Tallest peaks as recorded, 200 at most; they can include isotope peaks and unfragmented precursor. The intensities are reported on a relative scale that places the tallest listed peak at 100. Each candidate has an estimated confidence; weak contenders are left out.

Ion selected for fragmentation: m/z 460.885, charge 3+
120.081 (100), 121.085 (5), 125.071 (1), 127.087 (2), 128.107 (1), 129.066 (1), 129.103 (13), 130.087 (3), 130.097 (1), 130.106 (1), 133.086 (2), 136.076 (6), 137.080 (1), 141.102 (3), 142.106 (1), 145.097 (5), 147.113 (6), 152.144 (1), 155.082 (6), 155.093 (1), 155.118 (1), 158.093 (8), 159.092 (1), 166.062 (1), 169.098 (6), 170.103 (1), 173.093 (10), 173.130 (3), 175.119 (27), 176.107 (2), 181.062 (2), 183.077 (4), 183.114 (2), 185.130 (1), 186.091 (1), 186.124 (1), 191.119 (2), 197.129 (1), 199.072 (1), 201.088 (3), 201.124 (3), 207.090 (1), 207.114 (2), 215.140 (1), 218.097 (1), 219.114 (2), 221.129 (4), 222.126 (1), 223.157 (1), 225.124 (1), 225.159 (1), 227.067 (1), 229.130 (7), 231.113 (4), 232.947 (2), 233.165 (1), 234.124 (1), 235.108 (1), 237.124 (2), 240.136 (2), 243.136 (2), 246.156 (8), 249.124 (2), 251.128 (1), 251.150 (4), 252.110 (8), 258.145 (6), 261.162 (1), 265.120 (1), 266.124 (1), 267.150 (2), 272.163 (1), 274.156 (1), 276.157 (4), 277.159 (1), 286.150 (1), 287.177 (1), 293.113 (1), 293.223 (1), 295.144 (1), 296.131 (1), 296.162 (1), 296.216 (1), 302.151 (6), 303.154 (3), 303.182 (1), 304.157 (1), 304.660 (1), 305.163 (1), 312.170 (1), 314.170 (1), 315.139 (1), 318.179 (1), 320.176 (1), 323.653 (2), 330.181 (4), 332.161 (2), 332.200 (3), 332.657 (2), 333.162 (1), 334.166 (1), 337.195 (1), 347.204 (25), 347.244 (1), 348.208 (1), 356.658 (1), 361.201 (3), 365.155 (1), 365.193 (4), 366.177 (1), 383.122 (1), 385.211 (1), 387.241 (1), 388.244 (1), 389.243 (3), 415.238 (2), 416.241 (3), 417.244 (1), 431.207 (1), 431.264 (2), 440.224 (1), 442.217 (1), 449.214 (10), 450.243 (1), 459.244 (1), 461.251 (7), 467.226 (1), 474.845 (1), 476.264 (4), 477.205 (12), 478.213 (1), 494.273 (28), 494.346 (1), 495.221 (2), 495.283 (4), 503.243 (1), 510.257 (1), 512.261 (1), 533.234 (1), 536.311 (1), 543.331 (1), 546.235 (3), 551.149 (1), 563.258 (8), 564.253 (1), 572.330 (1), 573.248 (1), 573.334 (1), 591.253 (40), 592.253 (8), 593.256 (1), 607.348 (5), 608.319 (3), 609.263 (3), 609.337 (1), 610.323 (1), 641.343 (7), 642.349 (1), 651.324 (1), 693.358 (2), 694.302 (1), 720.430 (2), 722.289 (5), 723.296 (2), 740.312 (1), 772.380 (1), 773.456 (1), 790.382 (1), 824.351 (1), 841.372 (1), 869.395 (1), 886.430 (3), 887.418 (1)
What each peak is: 120.081 = imm(F), 591.253 = b(5)-H2O, 494.273 = y(4), 175.119 = y(1), 347.204 = y(3), 477.205 = b(4)-H2O, 173.093 = int(TA), 592.253 = b(5)-H2O M+1, 158.093 = y(1)-NH3, 246.156 = y(2), 252.110 = int(HN), 641.343 = y(5), 229.130 = y(2)-NH3, 155.082 = int(TA-H2O), 722.289 = b(6)-H2O, 121.085 = imm(F) M+1, 145.097 = int(TA-CO), 365.193 = int(LHN), 251.150 = int(LH), 330.181 = y(3)-NH3, 221.129 = int(FT-CO), 231.113 = int(FT-H2O), 476.264 = y(4)-H2O, 609.263 = b(5), 886.430 = y(7), 267.150 = int(FF-CO), 249.124 = int(FT), 723.296 = b(6)-H2O M+1, 495.221 = b(4), 642.349 = y(5) M+1, 348.208 = y(3) M+1, 296.131 = b(5)-H2O++, 478.213 = b(4)-H2O M+1, 227.067 = b(2)-H2O, 869.395 = y(7)-NH3, 467.226 = a(4), 312.170 = y(5)-H2O++, 503.243 = y(8)-H2O++, 223.157 = int(LH-CO), 740.312 = b(6), 772.380 = y(6), 593.256 = b(5)-H2O M+2, 366.177 = int(DLH), 295.144 = int(FF)
Candidate: EDLHNMFFTAR
ID confidence: 99%
Runners-up: none found
Modifications: none; Molecular formula: C61H89N17O18S; Share of listed intensity explained: 62%; Bonds covered: 7 of 10; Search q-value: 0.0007; Protein match: DNA-directed RNA polymerase subunit beta (rpoB, Q73JJ7); Location: 341-351; Organism: Treponema denticola; Observed mass: 1379.633 Da

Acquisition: Species of origin: Treponema denticola ATCC 35405. Sample details: strain: ATCC 35405. Protein cleavage by trypsin. Instrument and fragmentation method: Q Exactive, HCD.